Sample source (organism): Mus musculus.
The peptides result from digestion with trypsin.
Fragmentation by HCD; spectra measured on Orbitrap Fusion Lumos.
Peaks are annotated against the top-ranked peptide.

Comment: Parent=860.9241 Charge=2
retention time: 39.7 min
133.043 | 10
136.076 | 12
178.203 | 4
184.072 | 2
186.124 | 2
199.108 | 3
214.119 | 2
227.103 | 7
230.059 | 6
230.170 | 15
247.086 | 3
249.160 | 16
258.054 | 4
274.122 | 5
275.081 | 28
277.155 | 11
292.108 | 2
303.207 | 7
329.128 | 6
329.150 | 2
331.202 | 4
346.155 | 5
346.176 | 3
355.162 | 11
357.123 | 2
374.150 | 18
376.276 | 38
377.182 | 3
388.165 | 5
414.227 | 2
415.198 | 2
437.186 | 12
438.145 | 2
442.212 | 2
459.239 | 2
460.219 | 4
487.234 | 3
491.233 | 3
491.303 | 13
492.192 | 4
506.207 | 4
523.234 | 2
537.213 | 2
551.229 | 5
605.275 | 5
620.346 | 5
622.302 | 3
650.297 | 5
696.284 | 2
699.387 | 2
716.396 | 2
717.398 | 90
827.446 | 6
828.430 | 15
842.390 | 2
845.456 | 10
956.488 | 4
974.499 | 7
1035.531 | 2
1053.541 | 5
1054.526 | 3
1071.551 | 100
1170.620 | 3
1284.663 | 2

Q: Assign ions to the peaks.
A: 376.28 (y1 +K[TMT6plex]); 491.30 (y2 +D); 620.35 (y3 +E); 717.40 (y4 +P); 845.46 (y5 +Q); 974.50 (y6 +E); 1071.55 (y7 +P); 1170.62 (y8 +V); 1284.66 (y9 +N); 277.16 (b2 +YL); 437.19 (b3 +C[Carbamidomethyl]); 551.23 (b4 +N); 650.30 (b5 +V); 699.39 (y4-H2O); 827.45 (y5-H2O); 828.43 (y5-NH3); 956.49 (y6-H2O); 1053.54 (y7-H2O); 1054.53 (y7-NH3); 249.16 (a2); 523.23 (a4); 622.30 (a5); 186.12 (int(NV-CO)); 199.11 (int(PE-CO)); 214.12 (int(NV)); 227.10 (int(PE)); 247.09 (int(C[Carbamidomethyl]N-CO)); 274.12 (int(LC[Carbamidomethyl])); 275.08 (int(C[Carbamidomethyl]N)); 355.16 (int(PEQ)); 374.15 (int(C[Carbamidomethyl]NV)); 388.17 (int(LC[Carbamidomethyl]N)); 487.23 (int(LC[Carbamidomethyl]NV)); 696.28 (int(PEQPED)); 133.04 (imm. C(cam)); 136.08 (imm. Y); 230.17 (cleaved tag)

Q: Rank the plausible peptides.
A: YLC[Carbamidomethyl]NVPEQPEDK[TMT6plex] (0.99)

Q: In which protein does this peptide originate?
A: Long-chain fatty acid transport protein 5 (Slc27a5, Q4LDG0), residues 387 to 398.

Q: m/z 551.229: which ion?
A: The identity of the m/z 551.229 peak is b4: the first 4 residues (YLCN), charge 1+.

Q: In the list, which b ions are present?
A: b2, b3, b4 and b5.

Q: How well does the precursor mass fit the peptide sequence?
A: The error is -0.2 ppm, given a calculated m/z of 860.9243.